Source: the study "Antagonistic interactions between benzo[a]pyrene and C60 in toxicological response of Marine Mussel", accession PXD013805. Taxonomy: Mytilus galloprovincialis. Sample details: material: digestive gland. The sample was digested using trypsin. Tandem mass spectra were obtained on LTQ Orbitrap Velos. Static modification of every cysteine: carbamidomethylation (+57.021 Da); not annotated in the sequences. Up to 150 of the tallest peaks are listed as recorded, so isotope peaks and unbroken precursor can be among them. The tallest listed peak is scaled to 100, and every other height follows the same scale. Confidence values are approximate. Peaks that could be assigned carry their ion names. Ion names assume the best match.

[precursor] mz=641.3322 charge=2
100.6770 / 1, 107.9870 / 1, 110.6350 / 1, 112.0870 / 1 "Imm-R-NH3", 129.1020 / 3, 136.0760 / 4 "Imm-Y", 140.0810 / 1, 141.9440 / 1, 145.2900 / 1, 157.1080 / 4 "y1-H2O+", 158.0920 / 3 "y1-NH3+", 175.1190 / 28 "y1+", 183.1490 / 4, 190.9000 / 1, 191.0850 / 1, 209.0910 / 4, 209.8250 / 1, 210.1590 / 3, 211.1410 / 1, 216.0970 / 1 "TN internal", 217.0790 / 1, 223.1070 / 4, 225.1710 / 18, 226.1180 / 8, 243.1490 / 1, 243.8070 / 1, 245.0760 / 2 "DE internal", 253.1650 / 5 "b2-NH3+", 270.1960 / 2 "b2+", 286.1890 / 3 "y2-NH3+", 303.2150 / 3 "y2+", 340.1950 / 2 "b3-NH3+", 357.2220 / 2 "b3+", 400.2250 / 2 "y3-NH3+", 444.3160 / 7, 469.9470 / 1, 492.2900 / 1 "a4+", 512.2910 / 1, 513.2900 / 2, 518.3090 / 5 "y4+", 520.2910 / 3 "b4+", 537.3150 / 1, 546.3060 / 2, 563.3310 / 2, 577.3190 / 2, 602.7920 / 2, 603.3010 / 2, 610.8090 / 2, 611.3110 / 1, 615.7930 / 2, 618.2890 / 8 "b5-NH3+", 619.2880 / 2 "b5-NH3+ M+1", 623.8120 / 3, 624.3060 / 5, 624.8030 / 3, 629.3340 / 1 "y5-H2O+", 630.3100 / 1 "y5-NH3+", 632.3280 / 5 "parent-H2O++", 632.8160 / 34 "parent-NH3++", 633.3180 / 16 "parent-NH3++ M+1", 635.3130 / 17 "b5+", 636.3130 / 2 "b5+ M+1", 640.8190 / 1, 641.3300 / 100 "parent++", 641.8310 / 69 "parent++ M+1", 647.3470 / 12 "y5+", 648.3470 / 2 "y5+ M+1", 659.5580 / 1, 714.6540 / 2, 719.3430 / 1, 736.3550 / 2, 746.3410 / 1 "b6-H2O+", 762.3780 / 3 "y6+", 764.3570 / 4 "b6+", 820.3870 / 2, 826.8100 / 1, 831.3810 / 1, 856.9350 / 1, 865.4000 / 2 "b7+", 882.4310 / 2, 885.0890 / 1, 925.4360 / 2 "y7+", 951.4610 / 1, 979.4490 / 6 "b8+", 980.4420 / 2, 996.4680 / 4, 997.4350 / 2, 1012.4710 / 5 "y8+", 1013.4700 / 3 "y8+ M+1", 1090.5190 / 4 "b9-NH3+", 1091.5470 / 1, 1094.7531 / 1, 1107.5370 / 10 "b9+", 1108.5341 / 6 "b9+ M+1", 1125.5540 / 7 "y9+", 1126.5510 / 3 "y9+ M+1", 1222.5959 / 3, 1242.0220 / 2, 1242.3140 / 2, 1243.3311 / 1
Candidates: {"RLSYDETNKR": "very strong, 99%"}
Precursor error: +2.0 ppm | Matched intensity: 75% | Bonds covered: 9 of 9 | Protein: Mammalian ependymin-related protein 1 (MGAL_10B001933, A0A8B6DXZ9) | Organism: Mytilus galloprovincialis | Precursor neutral mass: 1280.650 Da